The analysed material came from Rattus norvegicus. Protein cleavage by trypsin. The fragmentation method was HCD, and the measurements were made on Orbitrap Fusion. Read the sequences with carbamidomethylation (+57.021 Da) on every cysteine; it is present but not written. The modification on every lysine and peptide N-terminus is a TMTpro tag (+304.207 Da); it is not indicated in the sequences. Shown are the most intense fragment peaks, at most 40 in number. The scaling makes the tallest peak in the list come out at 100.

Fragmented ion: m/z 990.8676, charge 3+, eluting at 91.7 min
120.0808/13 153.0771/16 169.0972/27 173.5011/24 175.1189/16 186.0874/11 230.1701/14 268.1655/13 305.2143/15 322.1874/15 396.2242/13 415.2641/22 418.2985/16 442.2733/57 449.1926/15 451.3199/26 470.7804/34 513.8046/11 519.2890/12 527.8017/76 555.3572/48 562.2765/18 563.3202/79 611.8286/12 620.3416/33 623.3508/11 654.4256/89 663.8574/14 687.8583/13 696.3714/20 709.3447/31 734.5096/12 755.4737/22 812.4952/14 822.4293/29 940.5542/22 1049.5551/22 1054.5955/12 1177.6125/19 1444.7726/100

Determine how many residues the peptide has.
Number of residues: 25.

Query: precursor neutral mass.
M = (m/z − 1.00728) × 3 = 2969.581 Da.

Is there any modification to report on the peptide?
No.

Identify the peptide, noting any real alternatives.
HLVTGQNANSTVPAVQNLLFLCGGR
Probability: 99%

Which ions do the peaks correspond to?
{"y1": 175.12, "y4": 449.19, "y5": 562.28, "y6": 709.34, "y7": 822.43, "y9": 1049.56, "y10": 1177.61, "y13": 1444.77, "b1": 442.27, "b2": 555.36, "b3": 654.43, "b4": 755.47, "b5": 812.50, "b6": 940.55, "b6^2": 470.78, "b7": 1054.60, "b7^2": 527.80, "b8^2": 563.32, "b9^2": 620.34, "b10^2": 663.86, "b7-NH3^2": 519.29, "b9-NH3^2": 611.83, "int PA": 169.10, "int GQ": 186.09, "int VPA": 268.17, "int PAVQ": 396.22, "int PAVQNL": 623.35, "immonium F": 120.08, "whole tag": 305.21}